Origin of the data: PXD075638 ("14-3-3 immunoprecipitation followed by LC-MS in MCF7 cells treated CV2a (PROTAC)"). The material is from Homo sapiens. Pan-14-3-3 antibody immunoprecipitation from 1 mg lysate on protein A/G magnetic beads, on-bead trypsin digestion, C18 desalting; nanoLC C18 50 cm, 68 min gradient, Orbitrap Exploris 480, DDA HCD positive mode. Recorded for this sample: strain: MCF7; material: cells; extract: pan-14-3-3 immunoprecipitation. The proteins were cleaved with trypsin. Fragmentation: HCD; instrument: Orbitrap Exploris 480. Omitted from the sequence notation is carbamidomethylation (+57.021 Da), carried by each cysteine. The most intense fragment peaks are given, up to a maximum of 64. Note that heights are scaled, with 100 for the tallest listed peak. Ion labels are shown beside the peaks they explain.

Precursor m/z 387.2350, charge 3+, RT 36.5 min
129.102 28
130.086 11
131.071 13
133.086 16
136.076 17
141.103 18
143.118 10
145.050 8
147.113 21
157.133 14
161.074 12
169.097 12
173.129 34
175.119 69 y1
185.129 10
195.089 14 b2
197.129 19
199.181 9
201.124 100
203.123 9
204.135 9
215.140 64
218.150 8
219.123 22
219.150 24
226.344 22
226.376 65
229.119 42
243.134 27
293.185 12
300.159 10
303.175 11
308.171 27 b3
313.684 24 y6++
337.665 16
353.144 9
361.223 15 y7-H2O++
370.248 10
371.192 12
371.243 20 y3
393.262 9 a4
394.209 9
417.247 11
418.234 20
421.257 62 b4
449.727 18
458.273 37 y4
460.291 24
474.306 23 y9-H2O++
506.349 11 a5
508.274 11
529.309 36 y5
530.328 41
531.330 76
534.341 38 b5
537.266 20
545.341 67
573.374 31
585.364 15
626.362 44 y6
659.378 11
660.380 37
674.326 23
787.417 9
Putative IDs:
  HGLLLPASPVR - high, 99%
Elemental formula: C53H90N16O13
Calculated mass: 1158.6873 Da
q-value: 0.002
Taxon: Homo sapiens
Order taken from the database: H1-G2, P9-V10